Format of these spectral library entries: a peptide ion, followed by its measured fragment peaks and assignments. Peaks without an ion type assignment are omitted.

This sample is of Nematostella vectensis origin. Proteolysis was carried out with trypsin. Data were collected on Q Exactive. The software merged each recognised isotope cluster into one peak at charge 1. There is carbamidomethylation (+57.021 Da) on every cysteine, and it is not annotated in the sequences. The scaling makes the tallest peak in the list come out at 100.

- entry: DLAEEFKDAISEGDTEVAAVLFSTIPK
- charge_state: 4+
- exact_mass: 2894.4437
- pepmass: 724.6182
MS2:
peak 201.085 / 4 <internal-AE>
peak 201.123 / 81 <a2>
peak 226.155 / 9 <y2-H2O>
peak 229.118 / 49 <b2>
peak 242.150 / 5 <internal-VAA>
peak 244.166 / 92 <y2>
peak 274.103 / 5 <internal-SEG>
peak 300.158 / 8 <b3>
peak 330.130 / 5 <internal-AEE>
peak 357.252 / 4 <y3>
peak 389.128 / 5 <internal-SEGD>
peak 403.145 / 5 <internal-EGDT>
peak 429.197 / 6 <b4>
peak 545.330 / 32 <y5>
peak 558.242 / 5 <b5>
peak 692.397 / 100 <y6>
peak 705.307 / 8 <b6>
peak 802.360 / 5 <b15-H2O^2>
peak 805.479 / 71 <y7>
peak 833.406 / 4 <b7>
peak 866.882 / 17 <b16-H2O^2>
peak 867.371 / 7 <b16-NH3^2>
peak 948.421 / 6 <b8>
peak 975.587 / 19 <y9>
peak 1019.466 / 72 <b9>
peak 1046.620 / 21 <y10>
peak 1132.550 / 63 <b10>
peak 1145.692 / 8 <y11>
peak 1750.765 / 12 <b16>
Conf.: very strong